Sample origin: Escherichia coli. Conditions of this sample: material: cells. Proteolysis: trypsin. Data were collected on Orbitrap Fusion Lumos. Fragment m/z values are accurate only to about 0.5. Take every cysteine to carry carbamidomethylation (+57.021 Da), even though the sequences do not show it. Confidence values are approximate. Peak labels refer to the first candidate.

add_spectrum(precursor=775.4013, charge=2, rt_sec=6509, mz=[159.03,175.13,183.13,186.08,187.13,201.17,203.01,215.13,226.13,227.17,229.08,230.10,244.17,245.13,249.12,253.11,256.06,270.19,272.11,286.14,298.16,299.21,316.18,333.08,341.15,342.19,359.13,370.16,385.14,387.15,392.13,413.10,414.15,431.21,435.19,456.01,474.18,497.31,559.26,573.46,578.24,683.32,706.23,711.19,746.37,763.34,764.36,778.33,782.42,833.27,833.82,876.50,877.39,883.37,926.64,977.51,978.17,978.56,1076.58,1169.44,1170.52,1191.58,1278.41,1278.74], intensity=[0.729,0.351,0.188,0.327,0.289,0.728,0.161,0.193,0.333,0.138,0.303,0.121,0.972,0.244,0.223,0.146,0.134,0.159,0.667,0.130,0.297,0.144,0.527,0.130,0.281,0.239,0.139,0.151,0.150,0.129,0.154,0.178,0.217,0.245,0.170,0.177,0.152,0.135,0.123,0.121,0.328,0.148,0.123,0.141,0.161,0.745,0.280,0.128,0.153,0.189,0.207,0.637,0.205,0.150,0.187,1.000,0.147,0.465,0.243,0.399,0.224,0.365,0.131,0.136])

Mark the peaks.
- 159.03: b_1
- 175.13: y_1
- 244.17: a_2
- 272.11: b_2
- 286.14: y_2-NH3
- 341.15: b_3-H2O
- 359.13: b_3
- 431.21: y_4
- 474.18: b_4
- 578.24: y_5
- 706.23: y_6
- 746.37: y_7-NH3
- 763.34: y_7
- 764.36: y_7 iso1
- 876.50: y_8
- 877.39: y_8 iso1
- 977.51: y_9
- 1076.58: y_10
- 1191.58: y_11
- 1278.74: y_12

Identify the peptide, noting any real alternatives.
(+43.01)-DLSDVTLGQFAGKR
Confidence in the match: 0.90

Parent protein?
Thiol peroxidase (tpx, P0A864), residues 34 to 47.

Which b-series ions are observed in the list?
b1, b2, b3 and b4.

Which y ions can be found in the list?
y1, y4, y5, y6, y7, y8, y9, y10, y11 and y12.